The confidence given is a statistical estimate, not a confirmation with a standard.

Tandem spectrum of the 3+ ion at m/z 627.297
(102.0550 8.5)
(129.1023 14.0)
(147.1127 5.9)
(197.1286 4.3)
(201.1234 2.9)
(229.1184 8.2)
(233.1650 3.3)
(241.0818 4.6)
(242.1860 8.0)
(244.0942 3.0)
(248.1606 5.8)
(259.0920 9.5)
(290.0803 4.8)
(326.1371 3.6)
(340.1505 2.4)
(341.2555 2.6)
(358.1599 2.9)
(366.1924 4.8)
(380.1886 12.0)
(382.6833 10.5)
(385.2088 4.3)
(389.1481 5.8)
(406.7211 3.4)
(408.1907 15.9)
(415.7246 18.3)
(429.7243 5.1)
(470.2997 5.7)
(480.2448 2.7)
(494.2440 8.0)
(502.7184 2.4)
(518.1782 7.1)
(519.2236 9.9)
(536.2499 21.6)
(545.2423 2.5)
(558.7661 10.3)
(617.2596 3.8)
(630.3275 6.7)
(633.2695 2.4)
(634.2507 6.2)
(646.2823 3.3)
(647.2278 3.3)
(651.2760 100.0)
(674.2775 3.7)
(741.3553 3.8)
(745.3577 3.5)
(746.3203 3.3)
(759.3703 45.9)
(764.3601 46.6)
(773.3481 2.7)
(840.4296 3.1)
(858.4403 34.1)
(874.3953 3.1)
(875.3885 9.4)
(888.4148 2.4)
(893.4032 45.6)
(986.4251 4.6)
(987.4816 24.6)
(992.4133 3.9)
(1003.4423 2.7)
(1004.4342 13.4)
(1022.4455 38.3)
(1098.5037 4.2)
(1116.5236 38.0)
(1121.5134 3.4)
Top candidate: IKVEC(+57.02)EVEEIDQC(+57.02)TK
Certainty: confident
Modified residues: carbamidomethylation on C5 and carbamidomethylation on C13
Chemical formula: C77H130N20O30S2
Calculated monoisotopic mass: 1878.8703 Da
Explained intensity: 87%
Backbone bonds with an ion: 13 of 14
Neutral mass: 1878.869 Da
Assignments:
- 102.0550: imm. E
- 129.1023: y1-H2O
- 147.1127: y1
- 201.1234: int. VE-CO
- 229.1184: int. VE
- 241.0818: int. EE-H2O
- 242.1860: b2
- 244.0942: int. DQ
- 248.1606: y2
- 259.0920: int. EE
- 290.0803: int. EC(+57.02)
- 340.1505: int. EVE-H2O
- 341.2555: b3
- 358.1599: int. EVE
- 380.1886: b6^2
- 382.6833: y6^2
- 389.1481: int. VEC(+57.02)
- 408.1907: y3
- 429.7243: b7^2
- 470.2997: b4
- 494.2440: b8^2
- 502.7184: y8-H2O^2
- 519.2236: y4-NH3
- 536.2499: y4
- 558.7661: b9^2
- 630.3275: b5
- 633.2695: y5-H2O
- 634.2507: y5-NH3
- 651.2760: y5
- 741.3553: b6-H2O
- 759.3703: b6
- 764.3601: y6
- 840.4296: b7-H2O
- 858.4403: b7
- 875.3885: y7-H2O
- 893.4032: y7
- 987.4816: b8
- 1004.4342: y8-H2O
- 1022.4455: y8
- 1098.5037: b9-H2O
- 1116.5236: b9
- 1121.5134: y9

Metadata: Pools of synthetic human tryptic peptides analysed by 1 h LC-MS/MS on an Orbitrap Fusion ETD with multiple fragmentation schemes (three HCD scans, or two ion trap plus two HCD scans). The sample: run type: standard. The fragmentation method was HCD. Material: synthetic peptides.